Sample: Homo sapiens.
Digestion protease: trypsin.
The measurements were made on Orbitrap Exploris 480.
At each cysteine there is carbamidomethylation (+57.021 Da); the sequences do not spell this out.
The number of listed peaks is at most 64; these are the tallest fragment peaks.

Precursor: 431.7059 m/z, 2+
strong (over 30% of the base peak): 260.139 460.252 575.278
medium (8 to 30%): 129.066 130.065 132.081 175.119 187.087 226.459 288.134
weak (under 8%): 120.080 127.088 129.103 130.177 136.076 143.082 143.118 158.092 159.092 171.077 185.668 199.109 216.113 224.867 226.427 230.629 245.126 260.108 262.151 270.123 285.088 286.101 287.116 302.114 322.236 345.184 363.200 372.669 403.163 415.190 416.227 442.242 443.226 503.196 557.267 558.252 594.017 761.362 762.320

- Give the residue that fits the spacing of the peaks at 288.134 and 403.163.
  A residue mass of 115.027, that of aspartate (D), matches the observed gap of 115.029.

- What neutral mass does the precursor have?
  M = (m/z − 1.00728) × 2 = 861.397 Da.

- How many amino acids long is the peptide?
  The peptide has 7 residues.

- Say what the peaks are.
  175.119 → y1+ +R
262.151 → y2+ +S
363.200 → y3+ +T
460.252 → y4+ +P
230.629 → y4++
575.278 → y5+ +D
761.362 → y6+ +W
288.134 → b2+ +TW
403.163 → b3+ +D
158.092 → y1-NH3+
245.126 → y2-NH3+
442.242 → y4-H2O+
443.226 → y4-NH3+
557.267 → y5-H2O+
558.252 → y5-NH3+
372.669 → y6-NH3++
270.123 → b2-H2O+
260.139 → a2+
199.109 → internal PT
302.114 → internal WD
159.092 → imm. W

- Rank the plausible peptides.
  TWDPTSR, probability 99%

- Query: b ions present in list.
  b2 and b3.

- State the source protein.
  Collagen alpha-1(XIV) chain (COL14A1, Q05707), residues 554 to 560 (other genes whose proteins hold it: 1).

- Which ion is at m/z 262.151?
  For m/z 262.151, the assignment is y2+: the last 2 residues (SR), charge 1+.